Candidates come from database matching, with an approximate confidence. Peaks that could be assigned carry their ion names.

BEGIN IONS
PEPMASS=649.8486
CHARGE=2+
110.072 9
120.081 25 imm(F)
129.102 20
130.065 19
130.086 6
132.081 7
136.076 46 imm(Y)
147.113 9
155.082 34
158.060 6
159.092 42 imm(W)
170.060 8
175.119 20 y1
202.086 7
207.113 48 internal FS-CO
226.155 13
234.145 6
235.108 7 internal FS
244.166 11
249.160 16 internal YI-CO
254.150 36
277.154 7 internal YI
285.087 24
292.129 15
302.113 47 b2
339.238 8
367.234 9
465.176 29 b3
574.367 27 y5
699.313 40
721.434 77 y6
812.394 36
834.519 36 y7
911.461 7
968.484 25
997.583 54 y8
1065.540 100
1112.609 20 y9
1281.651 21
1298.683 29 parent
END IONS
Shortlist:
1) WDYIFSAIKR - very high
PTMs: none | Formula: C63H91N15O15 | Calculated mass: 1297.6819 Da | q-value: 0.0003 | Protein match: Malate synthase (NEMVEDRAFT_v1g160432, A7RM90) | Measured neutral mass: 1297.683 Da | Order taken from the database: S6-K9

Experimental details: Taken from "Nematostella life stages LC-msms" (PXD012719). The sample was prepared from Nematostella vectensis. Enzymatic digestion was performed using trypsin. Data were collected on Q Exactive. These are deconvoluted peaks, so an ion of higher charge, the precursor included, can appear at its 1+ m/z.